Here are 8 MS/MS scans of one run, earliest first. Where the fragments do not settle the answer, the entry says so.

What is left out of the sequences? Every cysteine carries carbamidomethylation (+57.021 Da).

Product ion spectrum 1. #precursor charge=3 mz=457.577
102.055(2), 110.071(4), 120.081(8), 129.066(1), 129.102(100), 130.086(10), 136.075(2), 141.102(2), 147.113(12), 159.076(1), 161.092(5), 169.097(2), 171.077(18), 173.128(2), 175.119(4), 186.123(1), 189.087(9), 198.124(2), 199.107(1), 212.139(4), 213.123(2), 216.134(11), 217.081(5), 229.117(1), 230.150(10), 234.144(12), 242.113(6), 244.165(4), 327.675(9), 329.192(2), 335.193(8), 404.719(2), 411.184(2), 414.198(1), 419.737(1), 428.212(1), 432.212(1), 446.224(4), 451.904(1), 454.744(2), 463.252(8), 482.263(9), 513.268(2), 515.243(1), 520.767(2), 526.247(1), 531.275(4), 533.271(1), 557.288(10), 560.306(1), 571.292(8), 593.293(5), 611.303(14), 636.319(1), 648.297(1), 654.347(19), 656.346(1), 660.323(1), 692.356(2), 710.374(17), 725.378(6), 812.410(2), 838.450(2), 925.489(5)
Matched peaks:
147.113  y1
234.144  y2
335.193  y3
482.263  y4
611.303  y5
710.374  y6
419.737  y7++
463.252  y8++
520.767  y9++
571.292  y10++
230.150  b2
446.224  b4
129.102  y1-H2O
130.086  y1-NH3
216.134  y2-H2O
593.293  y5-H2O
692.356  y6-H2O
454.744  y8-NH3++
212.139  b2-H2O
213.123  b2-NH3
428.212  b4-H2O
515.243  b5-H2O
451.904  precursor-NH3+++
102.055  imm(E)
120.081  imm(F)
Top hit: TKTDSKVEFTSK
Conf.: 99%
Could also be: none
Precursor neutral mass: 1369.709 Da

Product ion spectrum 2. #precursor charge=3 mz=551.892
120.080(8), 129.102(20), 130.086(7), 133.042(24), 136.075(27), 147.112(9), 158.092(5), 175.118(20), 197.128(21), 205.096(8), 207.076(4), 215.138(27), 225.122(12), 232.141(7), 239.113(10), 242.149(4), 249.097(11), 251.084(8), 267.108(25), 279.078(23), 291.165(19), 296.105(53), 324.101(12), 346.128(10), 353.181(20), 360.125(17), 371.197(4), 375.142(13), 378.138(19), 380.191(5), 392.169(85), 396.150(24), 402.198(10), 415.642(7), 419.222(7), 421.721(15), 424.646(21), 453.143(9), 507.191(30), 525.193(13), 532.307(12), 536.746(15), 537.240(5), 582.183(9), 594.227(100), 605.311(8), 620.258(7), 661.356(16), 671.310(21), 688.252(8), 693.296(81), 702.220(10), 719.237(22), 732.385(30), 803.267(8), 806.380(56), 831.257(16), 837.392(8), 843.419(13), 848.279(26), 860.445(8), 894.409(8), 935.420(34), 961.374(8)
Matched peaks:
175.118  y1
232.141  y2
392.169  y3
507.191  y4
594.227  y5
693.296  y6
806.380  y7
935.420  y8
536.746  y9++
324.101  b2
453.143  b3
582.183  b4
719.237  b5
360.125  b5++
848.279  b6
424.646  b6++
961.374  b7
158.092  y1-NH3
375.142  y3-NH3
415.642  b6-H2O++
133.042  a1
296.105  a2
239.113  internal EH-CO
249.097  internal EH-H2O
267.108  internal EH
378.138  internal EEH-H2O
380.191  internal HEI
396.150  internal EEH
525.193  internal EEHE
136.075  imm(Y)
Top hit: CYEEHEIVSDCGR
Conf.: 99%
Could also be: none
Precursor neutral mass: 1652.654 Da
Probably mixed in: ELQAELQSGK, 2+, precursor 551.79. Ions: y1 147.112, y3 291.165, y4 419.222, y5 532.307, y7 732.385, y8 860.445

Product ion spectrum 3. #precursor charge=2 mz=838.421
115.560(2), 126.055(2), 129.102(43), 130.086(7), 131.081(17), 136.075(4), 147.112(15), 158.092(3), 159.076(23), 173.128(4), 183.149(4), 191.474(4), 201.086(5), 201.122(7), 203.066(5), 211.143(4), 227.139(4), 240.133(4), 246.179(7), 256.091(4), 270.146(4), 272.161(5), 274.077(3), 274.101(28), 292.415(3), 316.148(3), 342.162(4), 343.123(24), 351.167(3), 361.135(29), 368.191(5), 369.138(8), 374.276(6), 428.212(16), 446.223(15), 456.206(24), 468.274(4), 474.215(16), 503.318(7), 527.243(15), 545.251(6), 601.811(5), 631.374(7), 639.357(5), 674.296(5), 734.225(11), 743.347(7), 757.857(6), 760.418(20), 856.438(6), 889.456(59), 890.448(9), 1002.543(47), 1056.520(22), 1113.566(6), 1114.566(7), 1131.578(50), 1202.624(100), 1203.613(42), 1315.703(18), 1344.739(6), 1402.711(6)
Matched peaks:
147.112  y1
246.179  y2
374.276  y3
503.318  y4
631.374  y5
760.418  y6
889.456  y7
1002.543  y8
1131.578  y9
1202.624  y10
601.811  y10++
1315.703  y11
1402.711  y12
159.076  b2
274.101  b3
361.135  b4
474.215  b5
545.251  b6
674.296  b7
129.102  y1-H2O
130.086  y1-NH3
1113.566  y9-H2O
1114.566  y9-NH3
256.091  b3-H2O
343.123  b4-H2O
456.206  b5-H2O
527.243  b6-H2O
131.081  a2
446.223  a5
173.128  internal SL-CO
201.086  internal AE
201.122  internal SL
203.066  internal DS
272.161  internal SLA
316.148  internal DSL
Top hit: SADSLAEIEEQEKVK
Conf.: 99%
Could also be: none
Precursor neutral mass: 1674.827 Da

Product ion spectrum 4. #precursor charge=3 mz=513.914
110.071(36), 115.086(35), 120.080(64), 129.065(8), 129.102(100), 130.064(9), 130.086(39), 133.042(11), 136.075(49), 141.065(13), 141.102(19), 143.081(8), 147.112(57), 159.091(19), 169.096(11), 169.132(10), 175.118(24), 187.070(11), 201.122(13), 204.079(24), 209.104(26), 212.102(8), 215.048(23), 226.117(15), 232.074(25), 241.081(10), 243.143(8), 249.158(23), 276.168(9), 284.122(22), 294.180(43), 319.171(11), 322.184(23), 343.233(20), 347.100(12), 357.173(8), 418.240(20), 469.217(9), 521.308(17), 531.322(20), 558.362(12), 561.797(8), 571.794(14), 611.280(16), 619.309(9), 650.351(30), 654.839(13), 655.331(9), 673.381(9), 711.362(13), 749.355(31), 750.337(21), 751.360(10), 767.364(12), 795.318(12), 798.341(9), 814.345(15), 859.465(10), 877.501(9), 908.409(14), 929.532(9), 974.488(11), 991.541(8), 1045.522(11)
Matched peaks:
147.112  y1
294.180  y2
521.308  y5
650.351  y6
877.501  y8
991.541  y9
561.797  y10++
619.309  y11++
654.839  y12++
232.074  b2
129.102  y1-H2O
130.086  y1-NH3
276.168  y2-H2O
204.079  a2
347.100  internal CAD
357.173  internal VEGA
120.080  imm(F)
133.042  imm(C(cam))
Top hit: ACADMNKVEGAVFK
Conf.: 99%
Could also be: none
Precursor neutral mass: 1538.720 Da

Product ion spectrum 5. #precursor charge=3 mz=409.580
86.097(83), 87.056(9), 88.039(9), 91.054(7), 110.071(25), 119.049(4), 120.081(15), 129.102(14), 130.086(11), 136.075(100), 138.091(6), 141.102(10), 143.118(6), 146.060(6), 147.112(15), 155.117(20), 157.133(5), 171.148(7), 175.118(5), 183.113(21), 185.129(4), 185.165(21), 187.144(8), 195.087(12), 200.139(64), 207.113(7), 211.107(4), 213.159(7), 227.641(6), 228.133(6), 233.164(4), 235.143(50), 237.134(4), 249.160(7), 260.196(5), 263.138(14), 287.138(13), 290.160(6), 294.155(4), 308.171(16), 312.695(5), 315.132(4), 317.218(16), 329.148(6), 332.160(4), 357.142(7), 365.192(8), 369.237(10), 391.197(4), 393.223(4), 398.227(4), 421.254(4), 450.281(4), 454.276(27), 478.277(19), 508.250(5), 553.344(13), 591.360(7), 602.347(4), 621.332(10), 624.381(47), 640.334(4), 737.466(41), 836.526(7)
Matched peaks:
175.118  y1
213.159  b2
624.381  b7
737.466  b8
237.134  y4-NH3++
185.165  a2
86.097  imm(L/I)
120.081  imm(F)
Top hit: VLAGSPVLAFPR
Conf.: 40%
Could also be: VYQLTFTLLK as its M+1 isotope (prob. 5%)
Different peptides fit this precursor.
Precursor neutral mass: 1225.718 Da

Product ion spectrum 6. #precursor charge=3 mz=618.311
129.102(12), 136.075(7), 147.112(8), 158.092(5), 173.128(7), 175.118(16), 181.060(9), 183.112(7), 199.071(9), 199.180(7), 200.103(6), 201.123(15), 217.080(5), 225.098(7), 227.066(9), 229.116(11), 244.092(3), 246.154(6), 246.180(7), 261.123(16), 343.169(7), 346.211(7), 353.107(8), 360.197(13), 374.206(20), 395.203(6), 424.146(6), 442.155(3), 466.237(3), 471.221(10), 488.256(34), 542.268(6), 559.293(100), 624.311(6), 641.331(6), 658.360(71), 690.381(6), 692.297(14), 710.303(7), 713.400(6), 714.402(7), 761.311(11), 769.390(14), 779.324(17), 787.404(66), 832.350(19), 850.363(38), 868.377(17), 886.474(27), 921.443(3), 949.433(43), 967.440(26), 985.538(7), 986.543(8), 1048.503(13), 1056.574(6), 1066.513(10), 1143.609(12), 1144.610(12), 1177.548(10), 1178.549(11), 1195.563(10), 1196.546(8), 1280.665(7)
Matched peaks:
175.118  y1
246.154  y2
360.197  y3
488.256  y4
559.293  y5
658.360  y6
787.404  y7
886.474  y8
985.538  y9
1056.574  y10
1143.609  y11
1280.665  y12
710.303  b7
868.377  b9
967.440  b10
1066.513  b11
1195.563  b12
158.092  y1-NH3
343.169  y3-NH3
542.268  y5-NH3
641.331  y6-NH3
769.390  y7-H2O
227.066  b2-H2O
442.155  b5-H2O
692.297  b7-H2O
779.324  b8-H2O
850.363  b9-H2O
949.433  b10-H2O
1048.503  b11-H2O
1177.548  b12-H2O
217.080  a2
200.103  internal AQ
201.123  internal VE-CO
225.098  internal HS
229.116  internal VE
395.203  internal HSAV
986.543  y9 M+1
1144.610  y11 M+1
1178.549  b12-H2O M+1
Top hit: EDGSAIHSAVVEVAQNAR
Conf.: 99%
Could also be: none
Precursor neutral mass: 1851.911 Da

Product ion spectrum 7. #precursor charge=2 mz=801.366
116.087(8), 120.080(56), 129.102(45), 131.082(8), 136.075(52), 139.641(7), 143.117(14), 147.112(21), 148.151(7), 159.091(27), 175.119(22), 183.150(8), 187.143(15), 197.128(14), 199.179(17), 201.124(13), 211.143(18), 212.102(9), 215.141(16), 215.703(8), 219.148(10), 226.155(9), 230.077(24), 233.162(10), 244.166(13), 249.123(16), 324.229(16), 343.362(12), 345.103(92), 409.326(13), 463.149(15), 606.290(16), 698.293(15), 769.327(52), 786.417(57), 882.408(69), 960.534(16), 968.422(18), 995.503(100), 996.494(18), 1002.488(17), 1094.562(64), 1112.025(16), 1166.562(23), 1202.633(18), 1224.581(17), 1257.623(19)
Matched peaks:
175.119  y1
698.293  y5
769.327  y6
882.408  y7
995.503  y8
1094.562  y9
1257.623  y10
230.077  b2
345.103  b3
120.080  imm(F)
136.075  imm(Y)
Top hit: DNDYVIIATCFDR
Conf.: 99%
Could also be: none
Precursor neutral mass: 1600.717 Da

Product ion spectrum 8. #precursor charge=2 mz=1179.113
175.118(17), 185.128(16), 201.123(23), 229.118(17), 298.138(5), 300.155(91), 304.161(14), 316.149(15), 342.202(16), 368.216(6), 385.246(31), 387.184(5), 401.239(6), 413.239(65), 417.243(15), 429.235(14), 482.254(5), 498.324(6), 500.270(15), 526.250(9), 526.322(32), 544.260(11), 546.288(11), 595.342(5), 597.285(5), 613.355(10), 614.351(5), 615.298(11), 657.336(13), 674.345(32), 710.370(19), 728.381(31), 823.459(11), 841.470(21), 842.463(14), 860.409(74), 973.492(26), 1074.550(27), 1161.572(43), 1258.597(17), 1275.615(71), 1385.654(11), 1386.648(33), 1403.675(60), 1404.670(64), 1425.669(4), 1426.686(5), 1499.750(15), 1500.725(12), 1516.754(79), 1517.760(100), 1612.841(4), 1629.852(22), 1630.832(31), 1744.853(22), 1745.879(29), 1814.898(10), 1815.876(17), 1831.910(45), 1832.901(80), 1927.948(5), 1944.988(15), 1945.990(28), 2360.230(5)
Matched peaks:
175.118  y1
304.161  y2
417.243  y3
546.288  y4
674.345  y5
860.409  y7
973.492  y8
1074.550  y9
1161.572  y10
1275.615  y11
1403.675  y12
1516.754  y13
1629.852  y14
1744.853  y15
1831.910  y16
1944.988  y17
185.128  b2
300.155  b3
413.239  b4
526.322  b5
613.355  b6
728.381  b7
841.470  b8
1258.597  y11-NH3
1385.654  y12-H2O
1386.648  y12-NH3
1927.948  y17-NH3
595.342  b6-H2O
710.370  b7-H2O
823.459  b8-H2O
385.246  a4
498.324  a5
201.123  internal LS
229.118  internal ID
298.138  internal LSD-H2O
316.149  internal LSD
342.202  internal IDI
429.235  internal DILS
1404.670  y12 M+1
1517.760  y13 M+1
1832.901  y16 M+1
1945.990  y17 M+1
Top hit: AIDILSDILQNSTLGEQEIER
Conf.: 99%
Could also be: none
Precursor neutral mass: 2356.211 Da

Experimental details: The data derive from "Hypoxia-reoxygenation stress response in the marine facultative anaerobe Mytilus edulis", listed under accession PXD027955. Organism(s): Mytilus edulis. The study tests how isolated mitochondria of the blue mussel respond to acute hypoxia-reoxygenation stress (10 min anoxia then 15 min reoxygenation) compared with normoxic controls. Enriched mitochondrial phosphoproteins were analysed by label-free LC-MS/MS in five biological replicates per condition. Conditions of this sample: material: digestive gland mitochondria; extract: phosphoprotein enrichment; treatment: normoxic control. Digestion enzyme: trypsin. Acquired on Q Exactive.